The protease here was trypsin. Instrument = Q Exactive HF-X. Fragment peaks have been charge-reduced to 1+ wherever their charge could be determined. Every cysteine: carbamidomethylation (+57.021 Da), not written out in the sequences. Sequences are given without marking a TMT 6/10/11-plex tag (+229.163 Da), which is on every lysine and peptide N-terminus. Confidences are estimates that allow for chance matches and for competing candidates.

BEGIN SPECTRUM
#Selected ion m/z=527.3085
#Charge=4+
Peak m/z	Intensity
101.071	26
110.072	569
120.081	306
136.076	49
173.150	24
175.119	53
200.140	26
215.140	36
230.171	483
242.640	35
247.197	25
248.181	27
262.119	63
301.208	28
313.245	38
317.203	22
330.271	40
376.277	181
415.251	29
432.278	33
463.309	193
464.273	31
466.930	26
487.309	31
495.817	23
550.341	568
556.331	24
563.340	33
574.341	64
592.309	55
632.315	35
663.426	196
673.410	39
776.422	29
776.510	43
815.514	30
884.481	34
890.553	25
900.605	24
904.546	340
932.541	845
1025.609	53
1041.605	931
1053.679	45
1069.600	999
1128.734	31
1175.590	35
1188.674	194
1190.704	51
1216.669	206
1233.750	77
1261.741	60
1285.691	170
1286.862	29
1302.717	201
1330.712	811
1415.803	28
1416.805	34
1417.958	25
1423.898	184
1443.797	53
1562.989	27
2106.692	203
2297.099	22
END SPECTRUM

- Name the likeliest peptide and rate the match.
  AGGCKHFNLLSSK
Match probability: 99%
Lower-ranked matches: none found

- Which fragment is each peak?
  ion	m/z
b(6)	1069.600
a(6)	1041.605
b(5)	932.541
b(8)	1330.712
immonium H	110.072
y(3)	550.341
intact tag	230.171
a(5)	904.546
immonium F	120.081
b(7)	1216.669
a(8)	1302.717
y(4)	663.426
a(7)	1188.674
y(2)	463.309
y(1)	376.277
internal-FN	262.119
b(9)	1443.797
y(5)	776.510
a(9) M+1	1416.805
b(3)	415.251
b(1)	301.208
a(9)	1415.803
y(6)	890.553

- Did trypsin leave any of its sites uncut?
  The number of missed sites is 1: after K5.